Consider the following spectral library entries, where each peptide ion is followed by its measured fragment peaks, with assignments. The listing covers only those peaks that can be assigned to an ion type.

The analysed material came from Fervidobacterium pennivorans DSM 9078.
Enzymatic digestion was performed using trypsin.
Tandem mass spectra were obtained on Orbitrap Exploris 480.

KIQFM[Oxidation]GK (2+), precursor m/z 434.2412
120.081 Th / 11 <immonium F>
129.102 Th / 100 <y1-H2O>
130.086 Th / 20 <y1-NH3>
147.113 Th / 23 <y1>
204.134 Th / 9 <y2>
351.170 Th / 7 <y3>
402.242 Th / 10 <p-CH4SO 2+>
425.726 Th / 6 <p-NH3 2+>
498.236 Th / 9 <y4>
562.294 Th / 9 <y5-CH4SO>
609.273 Th / 9 <y5-NH3>
626.299 Th / 13 <y5>
675.384 Th / 14 <y6-CH4SO>
693.375 Th / 6 <a6>
721.364 Th / 4 <b6>
739.383 Th / 12 <y6>
Match confidence: 0.99

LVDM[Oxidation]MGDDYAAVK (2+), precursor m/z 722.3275
129.102 Th / 50 <y1-H2O>
130.086 Th / 16 <y1-NH3>
136.076 Th / 26 <immonium Y>
147.113 Th / 38 <y1>
185.165 Th / 100 <a2>
213.160 Th / 30 <b2>
235.108 Th / 9 <internal YA>
246.181 Th / 17 <y2>
263.069 Th / 36 <internal DM[Oxidation]>
317.217 Th / 16 <y3>
328.188 Th / 26 <b3>
362.137 Th / 5 <internal VDM[Oxidation]>
388.254 Th / 13 <y4>
394.112 Th / 6 <internal DM[Oxidation]M>
475.221 Th / 6 <b4>
551.317 Th / 12 <y5>
666.351 Th / 11 <y6>
838.393 Th / 52 <y8>
969.432 Th / 42 <y9>
1052.477 Th / 7 <y10-CH4SO>
1116.468 Th / 4 <y10>
1167.500 Th / 26 <y11-CH4SO>
1231.494 Th / 23 <y11>
Match confidence: 0.99

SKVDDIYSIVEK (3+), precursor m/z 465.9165
129.102 Th / 22 <y1-H2O>
130.086 Th / 5 <y1-NH3>
136.076 Th / 100 <immonium Y>
147.113 Th / 12 <y1>
173.128 Th / 12 <internal SI-CO>
185.165 Th / 3 <internal IV-CO>
198.123 Th / 1 <b2-H2O>
199.108 Th / 1 <b2-NH3>
201.123 Th / 14 <internal SI>
213.159 Th / 2 <internal IV>
215.104 Th / 2 <internal VD>
216.134 Th / 9 <b2>
223.107 Th / 3 <internal YS-CO>
229.118 Th / 5 <internal DI>
249.160 Th / 9 <internal IY-CO>
251.102 Th / 3 <internal YS>
258.144 Th / 12 <y2-H2O>
273.132 Th / 1 <b5 2+>
276.155 Th / 13 <y2>
277.154 Th / 4 <internal IY>
297.192 Th / 3 <b3-H2O>
300.192 Th / 4 <internal SIV>
315.203 Th / 4 <b3>
330.129 Th / 4 <internal VDD>
346.173 Th / 5 <internal IYS-H2O>
364.190 Th / 2 <internal IYS>
375.224 Th / 18 <y3>
429.235 Th / 3 <internal SIVE>
430.229 Th / 9 <b4>
443.212 Th / 2 <internal VDDI>
458.224 Th / 1 <internal KVDD>
488.310 Th / 8 <y4>
527.247 Th / 3 <b5-H2O>
545.255 Th / 24 <b5>
575.339 Th / 27 <y5>
630.344 Th / 3 <a6>
640.326 Th / 2 <b6-H2O>
658.341 Th / 13 <b6>
720.393 Th / 3 <y6-H2O>
738.401 Th / 13 <y6>
821.411 Th / 1 <b7>
Match confidence: 0.99

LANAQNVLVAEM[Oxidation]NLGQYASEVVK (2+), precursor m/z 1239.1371
129.102 Th / 14 <y1-H2O>
147.113 Th / 15 <y1>
185.128 Th / 12 <b2>
186.088 Th / 28 <internal AN>
246.182 Th / 17 <y2>
257.124 Th / 13 <internal ANA>
299.171 Th / 45 <b3>
314.146 Th / 29 <internal NAQ>
327.203 Th / 18 <internal NVL>
345.249 Th / 20 <y3>
370.210 Th / 36 <b4>
413.216 Th / 14 <internal AQNV>
481.238 Th / 19 <b5-NH3>
498.264 Th / 19 <b5>
561.327 Th / 37 <y5>
595.284 Th / 44 <b6-NH3>
612.310 Th / 24 <b6>
632.368 Th / 36 <y6>
694.351 Th / 79 <b7-NH3>
711.378 Th / 56 <b7>
795.424 Th / 44 <y7>
807.438 Th / 37 <b8-NH3>
824.467 Th / 23 <b8>
923.532 Th / 28 <b9>
980.503 Th / 69 <y9>
1093.585 Th / 22 <y10>
1207.630 Th / 30 <y11>
1354.668 Th / 20 <y12>
1355.679 Th / 23 <y12 13C>
1419.716 Th / 23 <y13-CH4SO>
1420.716 Th / 27 <y13-CH4SO 13C>
1483.708 Th / 31 <y13>
1484.715 Th / 35 <y13 13C>
1490.752 Th / 63 <y14-CH4SO>
1491.753 Th / 75 <y14-CH4SO 13C>
1554.746 Th / 94 <y14>
1555.750 Th / 100 <y14 13C>
1589.825 Th / 29 <y15-CH4SO>
1590.818 Th / 38 <y15-CH4SO 13C>
1653.822 Th / 42 <y15>
1654.813 Th / 54 <y15 13C>
1766.916 Th / 40 <y16>
Match confidence: 0.99

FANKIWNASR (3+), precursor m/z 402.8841
120.081 Th / 100 <immonium F>
129.113 Th / 3 <immonium R>
131.081 Th / 5 <internal AS-CO>
141.066 Th / 4 <internal AS-H2O>
158.092 Th / 21 <y1-NH3>
159.076 Th / 4 <internal AS>
159.092 Th / 7 <immonium W>
175.119 Th / 59 <y1>
186.087 Th / 6 <internal AN>
191.118 Th / 10 <a2>
219.112 Th / 4 <b2>
243.146 Th / 5 <internal NK>
262.151 Th / 2 <y2>
333.187 Th / 6 <y3>
356.227 Th / 2 <internal NKI>
427.267 Th / 4 <internal ANKI>
437.751 Th / 3 <y7 2+>
447.230 Th / 9 <y4>
530.286 Th / 3 <y9 2+>
574.335 Th / 2 <b5>
633.308 Th / 23 <y5>
746.393 Th / 19 <y6>
Match confidence: 0.99

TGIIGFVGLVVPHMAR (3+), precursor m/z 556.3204
120.081 Th / 100 <immonium F>
159.076 Th / 10 <b2>
175.118 Th / 11 <y1>
244.165 Th / 5 <a3>
270.180 Th / 11 <internal VGL>
272.160 Th / 26 <b3>
304.167 Th / 6 <internal GFV>
306.157 Th / 9 <y5 2+>
318.181 Th / 7 <internal IGF>
361.186 Th / 5 <internal GFVG>
611.307 Th / 54 <y5>
710.375 Th / 26 <y6>
809.447 Th / 26 <y7>
922.530 Th / 6 <y8>
979.549 Th / 40 <y9>
1078.615 Th / 7 <y10>
Match confidence: 0.99